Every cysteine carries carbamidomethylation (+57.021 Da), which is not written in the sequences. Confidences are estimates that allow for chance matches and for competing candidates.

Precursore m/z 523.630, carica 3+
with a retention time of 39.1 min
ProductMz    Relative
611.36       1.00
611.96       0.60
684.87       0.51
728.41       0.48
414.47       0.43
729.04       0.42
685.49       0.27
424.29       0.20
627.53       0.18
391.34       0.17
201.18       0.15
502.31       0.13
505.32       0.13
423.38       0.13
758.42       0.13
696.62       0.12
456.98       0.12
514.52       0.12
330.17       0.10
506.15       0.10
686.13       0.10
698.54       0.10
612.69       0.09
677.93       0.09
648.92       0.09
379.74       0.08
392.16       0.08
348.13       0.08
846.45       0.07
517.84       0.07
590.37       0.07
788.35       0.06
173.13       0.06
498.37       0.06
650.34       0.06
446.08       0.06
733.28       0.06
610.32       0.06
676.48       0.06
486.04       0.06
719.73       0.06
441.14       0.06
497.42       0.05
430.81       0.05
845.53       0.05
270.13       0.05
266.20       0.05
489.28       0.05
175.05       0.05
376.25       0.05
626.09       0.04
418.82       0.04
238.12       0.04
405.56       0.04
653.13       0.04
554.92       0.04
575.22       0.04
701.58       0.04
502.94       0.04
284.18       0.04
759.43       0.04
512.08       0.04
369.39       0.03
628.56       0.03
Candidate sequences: {"ISM[Oxidation]PEVDLNLK[Label:13C(6)]GPK[Label:13C(6)]": "medium"}
Neutral mass: 1567.868 Da
Matched peaks: 391.34 (y7^2) | 498.37 (y9^2) | 611.36 (y11^2) | 684.87 (y12^2) | 456.98 (y12^3) | 728.41 (y13^2) | 201.18 (b2) | 348.13 (b3) | 788.35 (b7) | 423.38 (y4-H2O) | 424.29 (y4-NH3) | 330.17 (b3-H2O) | 173.13 (a2)

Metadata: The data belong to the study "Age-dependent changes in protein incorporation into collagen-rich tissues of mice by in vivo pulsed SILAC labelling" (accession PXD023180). The sample analysed here came from Mus musculus. Conditions of this sample: treatment: pulsed SILAC heavy lysine diet. Digestion: trypsin. Fragmentation method: CID. Fragments were measured at unit resolution, so match them within 0.5 m/z.